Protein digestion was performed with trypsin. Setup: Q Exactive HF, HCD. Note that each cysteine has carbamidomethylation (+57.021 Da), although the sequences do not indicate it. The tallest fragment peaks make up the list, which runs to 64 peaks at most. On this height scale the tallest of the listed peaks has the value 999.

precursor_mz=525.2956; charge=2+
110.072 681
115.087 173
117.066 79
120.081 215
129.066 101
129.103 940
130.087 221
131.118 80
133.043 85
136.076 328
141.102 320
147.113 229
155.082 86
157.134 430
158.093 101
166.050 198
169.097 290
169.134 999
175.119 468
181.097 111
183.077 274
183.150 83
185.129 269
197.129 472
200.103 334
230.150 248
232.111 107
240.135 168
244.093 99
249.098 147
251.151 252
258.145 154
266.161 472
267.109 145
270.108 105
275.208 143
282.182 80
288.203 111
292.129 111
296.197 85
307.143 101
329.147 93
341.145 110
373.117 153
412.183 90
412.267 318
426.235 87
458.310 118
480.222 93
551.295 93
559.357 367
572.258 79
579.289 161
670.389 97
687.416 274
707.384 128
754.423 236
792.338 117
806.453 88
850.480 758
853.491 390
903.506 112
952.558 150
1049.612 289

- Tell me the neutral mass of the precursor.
  Computed: 1048.577 Da. Method: (m/z − 1.00728) × 2.

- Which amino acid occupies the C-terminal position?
  R, that is, arginine.

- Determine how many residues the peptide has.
  9 amino acid residues.

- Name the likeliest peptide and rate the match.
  {"AQYQTAVLR": 0.90}

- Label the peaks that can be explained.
  136.076 → Y immonium
158.093 → y1-NH3
175.119 → y1
183.077 → b2-NH3
200.103 → b2
288.203 → y2
458.310 → y4
559.357 → y5
670.389 → y6-NH3
687.416 → y6
850.480 → y7